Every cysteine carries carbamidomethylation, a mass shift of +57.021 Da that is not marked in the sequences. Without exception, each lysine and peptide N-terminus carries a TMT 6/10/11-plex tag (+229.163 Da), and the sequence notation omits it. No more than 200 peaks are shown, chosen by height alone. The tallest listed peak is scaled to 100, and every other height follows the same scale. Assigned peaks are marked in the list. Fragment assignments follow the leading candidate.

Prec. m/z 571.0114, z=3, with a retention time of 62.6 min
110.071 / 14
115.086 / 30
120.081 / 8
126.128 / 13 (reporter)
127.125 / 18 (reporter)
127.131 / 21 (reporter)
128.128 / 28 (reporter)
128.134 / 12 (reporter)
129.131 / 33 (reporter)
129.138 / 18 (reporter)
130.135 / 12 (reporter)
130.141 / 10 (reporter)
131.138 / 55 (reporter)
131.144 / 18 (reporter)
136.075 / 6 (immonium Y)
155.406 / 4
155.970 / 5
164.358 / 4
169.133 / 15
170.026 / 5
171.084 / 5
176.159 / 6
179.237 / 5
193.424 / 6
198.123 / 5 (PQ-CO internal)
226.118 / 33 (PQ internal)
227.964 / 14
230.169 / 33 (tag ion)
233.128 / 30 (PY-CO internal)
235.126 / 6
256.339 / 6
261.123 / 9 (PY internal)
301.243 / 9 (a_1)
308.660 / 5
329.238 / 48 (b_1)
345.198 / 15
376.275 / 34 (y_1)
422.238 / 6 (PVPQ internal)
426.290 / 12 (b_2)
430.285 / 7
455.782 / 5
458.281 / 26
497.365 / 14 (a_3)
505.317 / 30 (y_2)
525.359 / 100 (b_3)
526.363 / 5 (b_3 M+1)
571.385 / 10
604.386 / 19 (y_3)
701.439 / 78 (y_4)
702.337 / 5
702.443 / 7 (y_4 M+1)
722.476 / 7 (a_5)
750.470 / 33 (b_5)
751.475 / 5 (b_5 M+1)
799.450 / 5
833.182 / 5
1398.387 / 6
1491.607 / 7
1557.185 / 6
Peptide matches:
- VPVPQPYPVEK | near certain, 99%
Formula: C76[13C]8H133N15[15N]2O20
Calculated monoisotopic mass: 1710.0122 Da
Mass error: +0.1 ppm
Matched intensity: 77%
Bonds covered: 8 of 10
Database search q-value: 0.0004
From protein: RH04334p (Vajk2, Q8SZM2)
Residues the ladder does not order: P4-Q5, P6-Y7

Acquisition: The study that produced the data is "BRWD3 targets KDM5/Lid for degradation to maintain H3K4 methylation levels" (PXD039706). The origin of the sample is Drosophila melanogaster. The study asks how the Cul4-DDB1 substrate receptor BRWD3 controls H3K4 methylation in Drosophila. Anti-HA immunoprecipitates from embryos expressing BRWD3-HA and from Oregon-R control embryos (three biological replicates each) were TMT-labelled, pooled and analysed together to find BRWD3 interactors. Sample conditions: material: embryos; time: 18-24 h after egg laying; extract: anti-HA immunoprecipitation; mixed conditions: BRWD3-HA IP and Oregon-R control IP, 3 replicates each. The proteins were cleaved with trypsin. For these measurements the instrument was Orbitrap Fusion and fragmentation was done by HCD.